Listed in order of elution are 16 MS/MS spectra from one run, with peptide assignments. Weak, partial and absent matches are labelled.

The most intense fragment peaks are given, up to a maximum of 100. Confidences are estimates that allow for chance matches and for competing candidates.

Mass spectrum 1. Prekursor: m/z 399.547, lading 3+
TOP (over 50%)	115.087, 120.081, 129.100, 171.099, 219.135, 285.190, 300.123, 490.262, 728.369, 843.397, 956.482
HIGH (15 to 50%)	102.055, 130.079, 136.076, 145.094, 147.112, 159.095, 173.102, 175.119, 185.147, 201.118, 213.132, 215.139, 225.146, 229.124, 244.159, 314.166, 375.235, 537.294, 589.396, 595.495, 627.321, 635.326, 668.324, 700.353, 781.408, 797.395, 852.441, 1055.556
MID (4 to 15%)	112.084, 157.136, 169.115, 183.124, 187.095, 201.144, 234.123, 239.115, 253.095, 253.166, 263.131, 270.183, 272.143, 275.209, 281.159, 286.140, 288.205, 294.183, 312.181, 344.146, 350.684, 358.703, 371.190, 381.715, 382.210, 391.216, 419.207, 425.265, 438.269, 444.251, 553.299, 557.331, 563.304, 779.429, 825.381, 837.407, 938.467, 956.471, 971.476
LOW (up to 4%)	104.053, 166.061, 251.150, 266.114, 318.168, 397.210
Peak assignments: 147.112: y_1+ | 275.209: y_2+ | 438.269: y_3+ | 553.299: y_4+ | 668.324: y_5+ | 781.408: y_6+ | 391.216: y_6++ | 852.441: y_7+ | 382.210: y_6-H2O++ | 397.210: b_4-H2O+ | 215.139: a_2+ | 102.055: immonium E | 136.076: immonium Y
Best hit: LETALDDYKK via the M+1 peak
Chance of being right: 0.90
PTMs: none

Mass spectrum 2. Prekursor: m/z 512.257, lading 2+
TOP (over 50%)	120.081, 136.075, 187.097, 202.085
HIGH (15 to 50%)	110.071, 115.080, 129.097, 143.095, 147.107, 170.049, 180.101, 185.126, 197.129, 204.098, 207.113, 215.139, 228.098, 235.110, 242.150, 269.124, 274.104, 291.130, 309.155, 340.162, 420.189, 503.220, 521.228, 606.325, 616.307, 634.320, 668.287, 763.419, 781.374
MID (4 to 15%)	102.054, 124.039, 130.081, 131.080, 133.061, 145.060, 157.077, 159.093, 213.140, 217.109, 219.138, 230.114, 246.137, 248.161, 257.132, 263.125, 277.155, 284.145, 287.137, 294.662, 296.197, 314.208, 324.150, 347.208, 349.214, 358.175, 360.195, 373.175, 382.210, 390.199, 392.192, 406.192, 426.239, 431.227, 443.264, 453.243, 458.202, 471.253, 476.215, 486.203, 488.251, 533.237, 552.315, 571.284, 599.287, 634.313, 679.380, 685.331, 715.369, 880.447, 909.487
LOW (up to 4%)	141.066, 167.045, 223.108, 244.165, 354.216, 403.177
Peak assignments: 204.098: y_2+ | 291.130: y_3+ | 390.199: y_4+ | 235.110: b_2+ | 420.189: b_4+ | 521.228: b_5+ | 634.320: b_6+ | 274.104: y_3-NH3+ | 373.175: y_4-NH3+ | 503.220: b_5-H2O+ | 616.307: b_6-H2O+ | 715.369: b_7-H2O+ | 207.113: a_2+ | 392.192: a_4+ | 606.325: a_6+ | 269.124: int GQT-H2O | 287.137: int GQT | 296.197: int TIV-H2O | 314.208: int TIV | 358.175: int AGQT | 136.075: immonium Y
Best hit: YAGQTIVSNA
Chance of being right: 0.99
PTMs: none

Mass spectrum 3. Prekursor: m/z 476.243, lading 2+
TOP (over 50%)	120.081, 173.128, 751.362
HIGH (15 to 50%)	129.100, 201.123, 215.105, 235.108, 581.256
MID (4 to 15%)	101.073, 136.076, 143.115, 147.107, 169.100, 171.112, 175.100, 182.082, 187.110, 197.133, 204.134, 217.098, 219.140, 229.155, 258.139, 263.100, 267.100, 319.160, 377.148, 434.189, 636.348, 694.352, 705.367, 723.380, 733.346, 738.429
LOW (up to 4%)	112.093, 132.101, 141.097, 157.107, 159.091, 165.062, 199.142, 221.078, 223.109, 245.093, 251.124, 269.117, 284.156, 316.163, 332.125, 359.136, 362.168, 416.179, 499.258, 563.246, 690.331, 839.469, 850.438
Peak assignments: 204.134: y_2+ | 319.160: y_3+ | 434.189: y_4+ | 581.256: y_5+ | 751.362: y_7+ | 850.438: y_8+ | 201.123: b_2+ | 187.110: y_2-NH3+ | 416.179: y_4-H2O+ | 563.246: y_5-H2O+ | 733.346: y_7-H2O+ | 173.128: a_2+ | 171.112: int GL | 235.108: int FD-CO | 263.100: int FD | 120.081: immonium F
Best hit: TVGLFDDGK
Chance of being right: 0.99
PTMs: none

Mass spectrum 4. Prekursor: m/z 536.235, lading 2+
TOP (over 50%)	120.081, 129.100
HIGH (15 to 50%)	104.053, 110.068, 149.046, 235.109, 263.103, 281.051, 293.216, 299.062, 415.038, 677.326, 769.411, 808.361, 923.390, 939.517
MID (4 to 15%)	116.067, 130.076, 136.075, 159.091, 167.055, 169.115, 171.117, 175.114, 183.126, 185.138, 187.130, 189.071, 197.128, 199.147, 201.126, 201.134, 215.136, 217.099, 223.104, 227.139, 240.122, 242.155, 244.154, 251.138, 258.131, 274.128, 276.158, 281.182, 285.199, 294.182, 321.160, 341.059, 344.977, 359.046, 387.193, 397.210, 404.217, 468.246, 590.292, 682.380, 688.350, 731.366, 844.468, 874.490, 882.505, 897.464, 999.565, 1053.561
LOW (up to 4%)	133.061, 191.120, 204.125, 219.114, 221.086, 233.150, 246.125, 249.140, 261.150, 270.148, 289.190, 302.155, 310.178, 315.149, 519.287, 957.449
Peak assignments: 276.158: y_2+ | 404.217: y_3+ | 590.292: y_4+ | 677.326: y_5+ | 808.361: y_6+ | 923.390: y_7+ | 263.103: b_2+ | 387.193: y_3-NH3+ | 235.109: a_2+ | 104.053: immonium M | 120.081: immonium F | 159.091: immonium W
Best hit: FDMSWQEK via the M+1 peak
Chance of being right: 0.99
PTMs: none

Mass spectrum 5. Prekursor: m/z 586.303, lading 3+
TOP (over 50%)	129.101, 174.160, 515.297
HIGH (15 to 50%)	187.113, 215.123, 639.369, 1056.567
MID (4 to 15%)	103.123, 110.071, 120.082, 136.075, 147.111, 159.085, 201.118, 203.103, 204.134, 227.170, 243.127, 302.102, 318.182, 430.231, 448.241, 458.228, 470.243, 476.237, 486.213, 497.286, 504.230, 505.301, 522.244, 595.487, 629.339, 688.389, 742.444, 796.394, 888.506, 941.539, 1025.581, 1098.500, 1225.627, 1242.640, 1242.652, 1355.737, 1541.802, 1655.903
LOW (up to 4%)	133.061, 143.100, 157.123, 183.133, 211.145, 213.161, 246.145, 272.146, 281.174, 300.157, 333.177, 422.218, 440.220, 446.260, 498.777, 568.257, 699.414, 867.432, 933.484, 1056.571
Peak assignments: 147.111: y_1+ | 204.134: y_2+ | 333.177: y_3+ | 446.260: y_4+ | 699.414: y_6+ | 941.539: y_8+ | 1056.567: y_9+ | 1242.652: y_10+ | 1355.737: y_11+ | 1541.802: y_13+ | 129.101: y_1-H2O+ | 215.123: y_4-NH3++ | 1225.627: y_10-NH3+ | 796.394: b_14-H2O++
Best hit: VN[+0.9840]GELWDLERPLEGK via the M+1 peak
Chance of being right: 0.90
PTMs: deamidation on N2

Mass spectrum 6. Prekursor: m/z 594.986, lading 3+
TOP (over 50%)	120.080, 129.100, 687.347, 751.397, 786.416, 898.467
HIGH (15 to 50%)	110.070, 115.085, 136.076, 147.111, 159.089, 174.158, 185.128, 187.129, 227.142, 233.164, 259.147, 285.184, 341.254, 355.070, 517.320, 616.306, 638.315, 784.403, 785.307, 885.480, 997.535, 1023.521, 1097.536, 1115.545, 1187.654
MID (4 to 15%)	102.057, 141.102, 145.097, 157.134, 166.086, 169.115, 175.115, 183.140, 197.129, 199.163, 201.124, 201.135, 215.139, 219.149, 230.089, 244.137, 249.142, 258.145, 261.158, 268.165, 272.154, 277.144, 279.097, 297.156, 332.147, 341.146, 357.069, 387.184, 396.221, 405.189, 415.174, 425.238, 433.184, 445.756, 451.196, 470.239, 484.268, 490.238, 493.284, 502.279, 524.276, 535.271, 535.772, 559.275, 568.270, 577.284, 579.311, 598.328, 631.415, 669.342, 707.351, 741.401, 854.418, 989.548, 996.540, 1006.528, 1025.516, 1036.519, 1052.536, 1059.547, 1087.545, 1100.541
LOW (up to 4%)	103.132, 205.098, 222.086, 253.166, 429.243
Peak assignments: 147.111: y_1+ | 524.276: y_4+ | 638.315: y_5+ | 751.397: y_6+ | 898.467: y_7+ | 997.535: y_8+ | 616.306: b_6+ | 687.347: b_7+ | 786.416: b_8+ | 885.480: b_9+ | 259.147: b_2-NH3+ | 470.239: b_4-H2O+ | 669.342: b_7-H2O+ | 297.156: int PGAA | 341.146: int DPGA | 120.080: immonium F | 136.076: immonium Y
Best hit: FKDPGAAVVFINDYVK
Chance of being right: 0.99
PTMs: none

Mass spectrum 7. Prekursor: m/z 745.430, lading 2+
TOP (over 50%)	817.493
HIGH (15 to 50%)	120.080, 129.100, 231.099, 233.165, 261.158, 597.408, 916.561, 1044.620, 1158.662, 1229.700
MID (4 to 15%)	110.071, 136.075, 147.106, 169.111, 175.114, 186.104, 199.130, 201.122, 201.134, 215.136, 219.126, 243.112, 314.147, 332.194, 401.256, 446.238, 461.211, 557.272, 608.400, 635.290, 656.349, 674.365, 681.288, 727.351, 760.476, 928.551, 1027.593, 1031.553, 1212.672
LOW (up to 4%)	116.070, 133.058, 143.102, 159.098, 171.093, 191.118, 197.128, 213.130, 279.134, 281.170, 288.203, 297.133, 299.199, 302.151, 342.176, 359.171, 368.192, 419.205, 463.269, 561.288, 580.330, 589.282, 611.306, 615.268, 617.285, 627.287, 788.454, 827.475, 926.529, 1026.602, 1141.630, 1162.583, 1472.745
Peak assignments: 288.203: y_2+ | 597.408: y_5+ | 760.476: y_6+ | 817.493: y_7+ | 916.561: y_8+ | 1044.620: y_9+ | 1158.662: y_10+ | 1229.700: y_11+ | 261.158: b_2+ | 332.194: b_3+ | 446.238: b_4+ | 1027.593: y_9-NH3+ | 1141.630: y_10-NH3+ | 1212.672: y_11-NH3+ | 557.272: b_5-NH3+ | 233.165: a_2+ | 197.128: int PV | 314.147: int ANQ | 342.176: int NQV | 461.211: int FANQ | 120.080: immonium F | 136.075: immonium Y
Best hit: IFANQVGYPVLIR
Chance of being right: 0.99
PTMs: none

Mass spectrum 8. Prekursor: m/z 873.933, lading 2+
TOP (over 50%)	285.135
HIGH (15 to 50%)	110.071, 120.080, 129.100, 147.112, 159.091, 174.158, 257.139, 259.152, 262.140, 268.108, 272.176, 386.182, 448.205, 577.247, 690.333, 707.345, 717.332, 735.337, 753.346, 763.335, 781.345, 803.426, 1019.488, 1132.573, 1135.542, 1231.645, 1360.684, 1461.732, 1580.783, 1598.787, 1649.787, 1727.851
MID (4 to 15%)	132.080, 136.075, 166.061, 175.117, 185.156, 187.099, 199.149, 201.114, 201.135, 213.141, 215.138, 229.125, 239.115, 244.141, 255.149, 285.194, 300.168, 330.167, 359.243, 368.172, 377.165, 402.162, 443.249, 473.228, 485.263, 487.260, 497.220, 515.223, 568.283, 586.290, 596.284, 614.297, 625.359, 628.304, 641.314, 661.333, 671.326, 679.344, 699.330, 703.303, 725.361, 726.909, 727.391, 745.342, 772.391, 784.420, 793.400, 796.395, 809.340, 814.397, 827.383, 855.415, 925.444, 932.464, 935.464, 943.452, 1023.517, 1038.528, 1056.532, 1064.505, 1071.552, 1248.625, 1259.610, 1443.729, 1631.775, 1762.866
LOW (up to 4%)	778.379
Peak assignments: 147.112: y_1+ | 262.140: y_2+ | 377.165: y_3+ | 448.205: y_4+ | 577.247: y_5+ | 690.333: y_6+ | 803.426: y_7+ | 932.464: y_8+ | 1019.488: y_9+ | 1132.573: y_10+ | 1231.645: y_11+ | 1360.684: y_12+ | 1461.732: y_13+ | 1598.787: y_14+ | 285.135: b_2+ | 386.182: b_3+ | 515.223: b_4+ | 614.297: b_5+ | 814.397: b_7+ | 943.452: b_8+ | 1056.532: b_9+ | 1443.729: y_13-H2O+ | 1580.783: y_14-H2O+ | 368.172: b_3-H2O+ | 497.220: b_4-H2O+ | 596.284: b_5-H2O+ | 796.395: b_7-H2O+ | 925.444: b_8-H2O+ | 1038.528: b_9-H2O+ | 257.139: a_2+ | 239.115: int HT | 330.167: int TEV | 443.249: int TEVL | 485.263: int ELLE | 110.071: immonium H | 120.080: immonium F
Best hit: FHTEVLSELLEADDK via the M+1 peak
Chance of being right: 0.99
PTMs: none

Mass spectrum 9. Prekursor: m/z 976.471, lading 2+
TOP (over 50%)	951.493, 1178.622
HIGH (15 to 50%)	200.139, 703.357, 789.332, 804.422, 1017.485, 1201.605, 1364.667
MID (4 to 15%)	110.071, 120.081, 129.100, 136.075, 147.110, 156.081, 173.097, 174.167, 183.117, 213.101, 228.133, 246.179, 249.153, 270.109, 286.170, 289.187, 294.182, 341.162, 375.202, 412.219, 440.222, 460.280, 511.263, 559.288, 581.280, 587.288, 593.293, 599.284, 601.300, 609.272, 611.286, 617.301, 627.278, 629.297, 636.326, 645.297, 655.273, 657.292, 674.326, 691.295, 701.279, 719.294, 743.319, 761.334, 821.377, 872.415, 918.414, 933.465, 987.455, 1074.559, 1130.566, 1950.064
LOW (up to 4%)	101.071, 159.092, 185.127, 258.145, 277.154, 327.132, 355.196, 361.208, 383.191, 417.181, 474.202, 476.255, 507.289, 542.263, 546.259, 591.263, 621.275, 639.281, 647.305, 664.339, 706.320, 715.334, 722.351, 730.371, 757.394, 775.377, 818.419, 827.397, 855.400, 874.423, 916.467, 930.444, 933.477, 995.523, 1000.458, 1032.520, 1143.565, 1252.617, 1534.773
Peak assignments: 147.110: y_1+ | 918.414: y_9+ | 1017.485: y_10+ | 1130.566: y_11+ | 1201.605: y_12+ | 601.300: y_12++ | 1364.667: y_13+ | 1534.773: y_15+ | 417.181: b_4+ | 474.202: b_5+ | 587.288: b_6+ | 821.377: b_8+ | 258.145: y_2-H2O+ | 1000.458: y_10-NH3+ | 674.326: y_13-NH3++ | 730.371: y_14-H2O++ | 916.467: b_9-H2O+ | 559.288: a_6+ | 120.081: immonium F | 136.075: immonium Y
Best hit: FGPDGIYAIVDEGGNAVEK via the M+1 peak
Chance of being right: 0.90
PTMs: none

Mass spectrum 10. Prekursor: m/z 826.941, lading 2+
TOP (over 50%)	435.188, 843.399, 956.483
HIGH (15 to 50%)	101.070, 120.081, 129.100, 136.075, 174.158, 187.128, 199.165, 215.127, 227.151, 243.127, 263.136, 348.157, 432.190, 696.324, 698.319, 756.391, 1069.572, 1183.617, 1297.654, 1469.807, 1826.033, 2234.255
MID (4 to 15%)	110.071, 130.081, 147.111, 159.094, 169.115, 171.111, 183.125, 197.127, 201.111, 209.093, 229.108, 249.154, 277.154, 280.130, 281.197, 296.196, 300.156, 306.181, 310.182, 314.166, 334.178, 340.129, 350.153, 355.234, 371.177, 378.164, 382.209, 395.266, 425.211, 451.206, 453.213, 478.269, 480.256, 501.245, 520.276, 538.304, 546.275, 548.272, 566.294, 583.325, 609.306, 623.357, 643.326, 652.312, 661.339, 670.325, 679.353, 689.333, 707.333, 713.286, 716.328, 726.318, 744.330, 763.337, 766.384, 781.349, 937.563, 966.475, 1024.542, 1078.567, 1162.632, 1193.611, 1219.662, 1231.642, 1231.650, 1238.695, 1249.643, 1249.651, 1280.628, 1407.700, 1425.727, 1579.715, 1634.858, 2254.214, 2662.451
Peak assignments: 480.256: y_4+ | 609.306: y_5+ | 696.324: y_6+ | 843.399: y_7+ | 956.483: y_8+ | 1069.572: y_9+ | 1183.617: y_10+ | 1297.654: y_11+ | 1425.727: y_12+ | 355.234: b_3+ | 583.325: b_5+ | 1280.628: y_11-NH3+ | 1407.700: y_12-H2O+ | 566.294: b_5-NH3+ | 435.188: int EFGT | 101.070: immonium Q | 120.081: immonium F
Best hit: LLQNNIIFSEFGTR via the M+1 peak
Chance of being right: 0.99
PTMs: none

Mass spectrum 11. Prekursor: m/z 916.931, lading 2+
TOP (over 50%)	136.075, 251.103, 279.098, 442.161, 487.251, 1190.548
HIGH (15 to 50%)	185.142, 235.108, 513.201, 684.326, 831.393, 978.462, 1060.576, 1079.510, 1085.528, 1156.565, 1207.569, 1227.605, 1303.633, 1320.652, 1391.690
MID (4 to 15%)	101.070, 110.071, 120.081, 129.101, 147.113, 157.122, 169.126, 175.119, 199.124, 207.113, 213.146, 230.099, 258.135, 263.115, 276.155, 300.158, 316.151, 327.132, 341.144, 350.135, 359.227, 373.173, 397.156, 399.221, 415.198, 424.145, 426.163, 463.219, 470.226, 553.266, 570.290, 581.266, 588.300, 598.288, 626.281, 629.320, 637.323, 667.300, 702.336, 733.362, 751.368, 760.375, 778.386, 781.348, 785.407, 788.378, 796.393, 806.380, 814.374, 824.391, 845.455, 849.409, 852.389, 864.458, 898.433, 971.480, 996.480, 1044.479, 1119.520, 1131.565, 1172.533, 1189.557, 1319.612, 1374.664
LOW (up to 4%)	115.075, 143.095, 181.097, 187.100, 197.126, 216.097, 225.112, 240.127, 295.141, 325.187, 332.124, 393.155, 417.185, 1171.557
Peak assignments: nothing assigned
Best hit: unassigned

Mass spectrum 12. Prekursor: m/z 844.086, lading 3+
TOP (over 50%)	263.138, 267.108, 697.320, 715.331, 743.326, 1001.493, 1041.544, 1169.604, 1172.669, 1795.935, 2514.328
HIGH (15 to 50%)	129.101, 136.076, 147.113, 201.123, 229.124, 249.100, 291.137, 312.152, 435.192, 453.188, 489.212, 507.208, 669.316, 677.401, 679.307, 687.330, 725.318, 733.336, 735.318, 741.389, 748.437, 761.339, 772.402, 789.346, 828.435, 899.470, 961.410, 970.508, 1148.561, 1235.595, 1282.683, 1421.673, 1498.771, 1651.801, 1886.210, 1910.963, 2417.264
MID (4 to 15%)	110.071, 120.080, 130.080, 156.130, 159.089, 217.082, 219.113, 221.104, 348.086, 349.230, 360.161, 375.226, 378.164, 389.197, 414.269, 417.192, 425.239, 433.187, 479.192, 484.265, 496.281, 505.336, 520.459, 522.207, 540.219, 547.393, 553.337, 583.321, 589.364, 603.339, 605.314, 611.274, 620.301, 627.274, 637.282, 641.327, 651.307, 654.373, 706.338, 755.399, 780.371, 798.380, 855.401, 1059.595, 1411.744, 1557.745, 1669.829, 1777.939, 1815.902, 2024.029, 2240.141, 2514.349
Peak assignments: 484.265: y_4+ | 583.321: y_5+ | 654.373: y_6+ | 741.389: y_7+ | 828.435: y_8+ | 899.470: y_9+ | 970.508: y_10+ | 1041.544: y_11+ | 1169.604: y_12+ | 1282.683: y_13+ | 1411.744: y_14+ | 1498.771: y_15+ | 1795.935: y_18+ | 1910.963: y_19+ | 2024.029: y_20+ | 2240.141: y_22+ | 291.137: b_2+ | 378.164: b_3+ | 507.208: b_4+ | 620.301: b_5+ | 735.318: b_6+ | 1777.939: y_18-H2O+ | 360.161: b_3-H2O+ | 263.138: a_2+ | 110.071: immonium H | 136.076: immonium Y
Best hit: [+26.0157]-TYSELDPSLSEIQAAASSAVTAHR
Chance of being right: 0.85
Other contenders: something unlisted (confidence 0.15)
PTMs: an acetaldehyde adduct on the N-terminus

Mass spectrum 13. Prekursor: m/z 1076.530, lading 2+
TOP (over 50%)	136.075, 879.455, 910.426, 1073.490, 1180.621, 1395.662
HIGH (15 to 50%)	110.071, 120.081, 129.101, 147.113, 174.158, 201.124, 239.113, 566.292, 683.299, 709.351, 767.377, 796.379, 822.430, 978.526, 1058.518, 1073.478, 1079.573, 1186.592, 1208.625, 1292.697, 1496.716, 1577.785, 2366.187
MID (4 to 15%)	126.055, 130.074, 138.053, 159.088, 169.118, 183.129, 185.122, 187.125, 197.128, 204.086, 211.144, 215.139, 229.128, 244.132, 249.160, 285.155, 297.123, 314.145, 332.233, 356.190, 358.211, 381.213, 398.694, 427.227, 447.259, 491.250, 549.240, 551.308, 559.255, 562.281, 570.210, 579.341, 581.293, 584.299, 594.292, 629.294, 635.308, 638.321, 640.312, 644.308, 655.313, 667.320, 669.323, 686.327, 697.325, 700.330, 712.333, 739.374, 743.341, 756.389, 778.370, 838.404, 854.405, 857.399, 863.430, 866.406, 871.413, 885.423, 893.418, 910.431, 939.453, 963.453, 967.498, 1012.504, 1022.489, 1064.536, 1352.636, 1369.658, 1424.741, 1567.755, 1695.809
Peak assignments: 147.113: y_1+ | 381.213: y_3+ | 581.293: y_5+ | 767.377: y_6+ | 838.404: y_7+ | 939.453: y_8+ | 1395.662: y_12+ | 1496.716: y_13+ | 1567.755: y_14+ | 584.299: b_6+ | 756.389: b_8+ | 129.101: y_1-H2O+ | 566.292: b_6-H2O+ | 638.321: b_7-NH3+ | 739.374: b_8-NH3+ | 1064.536: b_11-NH3+ | 201.124: a_2+ | 285.155: int LGN | 314.145: int GNAA | 356.190: int LGNA | 629.294: int PDIMTA | 136.075: immonium Y
Best hit: EVLGNAATPDIMTAWAEAYK via the M+1 peak
Chance of being right: 0.90
PTMs: none

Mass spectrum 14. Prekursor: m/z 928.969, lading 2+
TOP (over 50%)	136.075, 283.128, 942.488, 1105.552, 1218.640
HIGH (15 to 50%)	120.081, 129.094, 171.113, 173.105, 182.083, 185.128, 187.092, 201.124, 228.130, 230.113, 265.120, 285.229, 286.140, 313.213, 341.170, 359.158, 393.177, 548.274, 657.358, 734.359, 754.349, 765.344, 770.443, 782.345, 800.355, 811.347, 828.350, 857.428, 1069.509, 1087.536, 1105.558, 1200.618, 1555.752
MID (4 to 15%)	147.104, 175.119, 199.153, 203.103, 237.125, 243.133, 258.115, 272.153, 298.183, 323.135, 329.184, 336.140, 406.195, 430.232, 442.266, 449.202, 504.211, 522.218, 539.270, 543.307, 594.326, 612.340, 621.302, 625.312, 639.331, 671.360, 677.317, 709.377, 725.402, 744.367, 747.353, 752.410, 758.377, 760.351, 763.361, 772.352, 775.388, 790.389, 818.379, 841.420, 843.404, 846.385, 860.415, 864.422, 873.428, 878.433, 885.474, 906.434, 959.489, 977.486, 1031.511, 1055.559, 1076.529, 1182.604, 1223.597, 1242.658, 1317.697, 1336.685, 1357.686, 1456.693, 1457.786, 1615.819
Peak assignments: 182.083: y_1+ | 283.128: y_2+ | 171.113: b_2+ | 228.130: b_3+ | 442.266: b_5+ | 543.307: b_6+ | 657.358: b_7+ | 770.443: b_8+ | 942.488: b_10+ | 1105.552: b_11+ | 1218.640: b_12+ | 1317.697: b_13+ | 265.120: y_2-H2O+ | 393.177: y_4-H2O+ | 522.218: y_5-H2O+ | 734.359: y_7-H2O+ | 1087.536: b_11-H2O+ | 1200.618: b_12-H2O+ | 230.113: int GAT | 286.140: int IGD | 329.184: int TNI | 359.158: int EGAT | 430.232: int ITTN | 449.202: int IGDY | 136.075: immonium Y
Best hit: VAGITTNIGDYLVEGATY
Chance of being right: 0.99
PTMs: none

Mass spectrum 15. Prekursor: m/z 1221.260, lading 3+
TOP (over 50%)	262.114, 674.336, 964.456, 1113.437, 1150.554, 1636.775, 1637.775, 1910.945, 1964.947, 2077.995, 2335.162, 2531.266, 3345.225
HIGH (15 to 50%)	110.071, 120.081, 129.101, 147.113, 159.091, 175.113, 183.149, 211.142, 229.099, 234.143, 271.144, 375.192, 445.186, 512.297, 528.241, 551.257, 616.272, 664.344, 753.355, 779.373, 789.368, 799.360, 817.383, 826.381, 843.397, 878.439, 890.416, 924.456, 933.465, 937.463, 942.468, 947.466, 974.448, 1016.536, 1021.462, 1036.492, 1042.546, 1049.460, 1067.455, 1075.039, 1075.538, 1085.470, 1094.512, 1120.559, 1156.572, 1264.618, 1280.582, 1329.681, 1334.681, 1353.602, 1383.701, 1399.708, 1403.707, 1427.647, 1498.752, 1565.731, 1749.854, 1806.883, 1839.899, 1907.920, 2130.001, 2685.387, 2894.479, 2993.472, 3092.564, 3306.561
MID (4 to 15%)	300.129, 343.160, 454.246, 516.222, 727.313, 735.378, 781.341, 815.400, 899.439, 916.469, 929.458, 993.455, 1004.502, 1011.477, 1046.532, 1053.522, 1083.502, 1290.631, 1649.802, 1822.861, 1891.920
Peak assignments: 147.113: y_1+ | 674.336: y_6+ | 789.368: y_7+ | 890.416: y_8+ | 1094.512: y_10+ | 1280.582: y_12+ | 1427.647: y_13+ | 1637.775: y_15+ | 929.458: b_8+ | 1042.546: b_9+ | 1156.572: b_10+ | 1383.701: b_12+ | 1498.752: b_13+ | 1839.899: b_16+ | 1910.945: b_17+ | 129.101: y_1-H2O+ | 1822.861: b_16-NH3+ | 947.466: b_17-NH3++ | 300.129: int NNA | 343.160: int NID | 110.071: immonium H | 120.081: immonium F
Best hit: IFSSM[+15.9949]PHLINNIDINNALPIFEGGFTDPSDEVK via the M+1 peak
Chance of being right: 0.70
Other contenders: IFSSMP[+15.9949]HLINNIDINNALPIFEGGFTDPSDEVK via the M+1 peak (confidence 0.10); IFSSM[+15.9949]PHLINNIDINN[+0.9840]ALPIFEGGFTDPSDEVK (confidence 0.05); IFSSM[+15.9949]PHLINNIDIN[+0.9840]NALPIFEGGFTDPSDEVK (confidence 0.05)

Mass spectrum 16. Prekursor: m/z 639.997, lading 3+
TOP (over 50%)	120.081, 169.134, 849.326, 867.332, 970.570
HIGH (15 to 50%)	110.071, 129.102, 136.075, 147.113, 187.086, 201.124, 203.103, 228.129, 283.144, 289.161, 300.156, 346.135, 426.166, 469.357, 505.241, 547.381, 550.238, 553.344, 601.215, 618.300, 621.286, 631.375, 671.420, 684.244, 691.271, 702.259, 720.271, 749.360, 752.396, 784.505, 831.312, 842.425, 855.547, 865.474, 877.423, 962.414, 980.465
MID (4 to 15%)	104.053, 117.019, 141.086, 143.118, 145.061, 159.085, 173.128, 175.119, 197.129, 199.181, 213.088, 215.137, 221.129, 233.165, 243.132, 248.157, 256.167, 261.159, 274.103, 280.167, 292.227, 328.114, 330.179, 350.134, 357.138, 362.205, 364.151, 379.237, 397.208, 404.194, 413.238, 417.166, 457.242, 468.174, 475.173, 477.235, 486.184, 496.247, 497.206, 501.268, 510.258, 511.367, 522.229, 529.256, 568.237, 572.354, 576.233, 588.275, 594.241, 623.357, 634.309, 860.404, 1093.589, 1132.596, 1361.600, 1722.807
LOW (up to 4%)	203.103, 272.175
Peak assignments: 175.119: y_1+ | 289.161: y_2+ | 404.194: y_3+ | 505.241: y_4+ | 749.360: y_6+ | 877.423: y_7+ | 1132.596: y_10+ | 842.425: b_8+ | 860.404: y_7-NH3+ | 104.053: immonium M
Best hit: LNEDTLVGVVQMITDNR via the M+1 peak
Chance of being right: 0.90
PTMs: none

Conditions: Protease: trypsin.